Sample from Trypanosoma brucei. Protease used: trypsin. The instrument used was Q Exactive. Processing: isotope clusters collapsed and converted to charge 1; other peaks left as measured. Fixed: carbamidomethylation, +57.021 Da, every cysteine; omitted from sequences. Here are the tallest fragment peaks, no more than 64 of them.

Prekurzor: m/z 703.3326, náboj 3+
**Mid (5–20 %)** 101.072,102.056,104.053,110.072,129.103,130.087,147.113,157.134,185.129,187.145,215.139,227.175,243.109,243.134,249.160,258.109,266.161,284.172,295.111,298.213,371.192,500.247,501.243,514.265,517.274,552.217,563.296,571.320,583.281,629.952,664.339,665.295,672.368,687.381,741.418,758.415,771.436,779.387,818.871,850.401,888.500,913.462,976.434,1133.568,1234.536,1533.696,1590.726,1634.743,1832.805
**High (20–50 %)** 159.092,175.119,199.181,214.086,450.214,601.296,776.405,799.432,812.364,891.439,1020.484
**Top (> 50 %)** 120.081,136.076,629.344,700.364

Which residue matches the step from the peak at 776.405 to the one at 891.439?
Here the gap is 115.034, a match for aspartate (D) with its residue mass of 115.027.

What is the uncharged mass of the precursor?
(m/z − 1.00728) × 3 = 2106.976 Da.

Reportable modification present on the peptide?
Yes, it carries oxidation on M2.

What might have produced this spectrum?
1. FM(+15.99)QEIFYIEDFPTFHK (confidence 99%)

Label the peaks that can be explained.
101.072 is Imm-Q | 102.056 is Imm-E | 104.053 is Imm-M | 110.072 is Imm-H | 120.081 is Imm-F | 129.103 is y(1)-H2O | 130.087 is y(1)-NH3 | 136.076 is Imm-Y | 147.113 is y(1) | 266.161 is y(2)-H2O | 284.172 is y(2) | 295.111 is b(2) | 371.192 is internal QEI | 552.217 is b(4) | 601.296 is b(5)-CH4SO | 629.344 is y(5) | 665.295 is b(5) | 776.405 is y(6) | 812.364 is b(6) | 891.439 is y(7) | 1020.484 is y(8) | 1133.568 is y(9)

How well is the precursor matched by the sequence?
The calculated m/z comes out at 703.3326, for an error of -0.1 ppm.

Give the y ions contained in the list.
y1, y2, y5, y6, y7, y8 and y9.